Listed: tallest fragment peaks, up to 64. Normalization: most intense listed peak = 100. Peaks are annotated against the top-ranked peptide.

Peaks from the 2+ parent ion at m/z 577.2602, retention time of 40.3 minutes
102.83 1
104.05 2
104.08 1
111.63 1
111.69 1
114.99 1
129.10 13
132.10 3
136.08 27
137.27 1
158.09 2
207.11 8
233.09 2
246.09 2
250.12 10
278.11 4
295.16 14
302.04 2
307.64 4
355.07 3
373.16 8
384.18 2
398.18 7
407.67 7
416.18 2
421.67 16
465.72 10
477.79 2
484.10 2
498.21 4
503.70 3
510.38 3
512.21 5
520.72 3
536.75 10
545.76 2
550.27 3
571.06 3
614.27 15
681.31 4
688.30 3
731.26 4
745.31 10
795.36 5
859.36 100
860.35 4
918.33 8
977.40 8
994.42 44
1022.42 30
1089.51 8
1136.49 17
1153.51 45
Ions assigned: 104.05 = M immonium, 132.10 = y1, 136.08 = Y immonium, 246.09 = internal-MN, 250.12 = internal-NY-CO, 278.11 = internal-NY, 295.16 = y2, 307.64 = b5 2+, 373.16 = b6 2+, 421.67 = b7-NH3 2+, 550.27 = b5-CH4SO, 614.27 = b5, 681.31 = b6-CH4SO, 745.31 = b6, 795.36 = b7-CH4SO, 859.36 = b7, 994.42 = a8, 1022.42 = b8, 1153.51 = precursor
Interpretation: KSM[Oxidation]NHMNYL
Match confidence: 0.98
Runners-up: nothing close
Mods: oxidation on M3
Chemical formula: C48H76N14O15S2
Precursor mass error: +0.2 ppm
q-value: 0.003
Organism: Homo sapiens
Neutral mass: 1152.506 Da
Order not shown by the fragments: K1-H5

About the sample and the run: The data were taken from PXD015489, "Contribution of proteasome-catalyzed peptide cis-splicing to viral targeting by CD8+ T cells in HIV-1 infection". The biological source of the sample is Homo sapiens. The sample: strain: CD4.221 HLA-C*03:03 transfectant; material: B cell line cells; treatment: HIV-1 NL4-3 infection; extract: HLA class I-bound peptides (W6/32 immunoprecipitation). Measurement was carried out with no protease digestion. Instrument for these spectra: Orbitrap Fusion Lumos.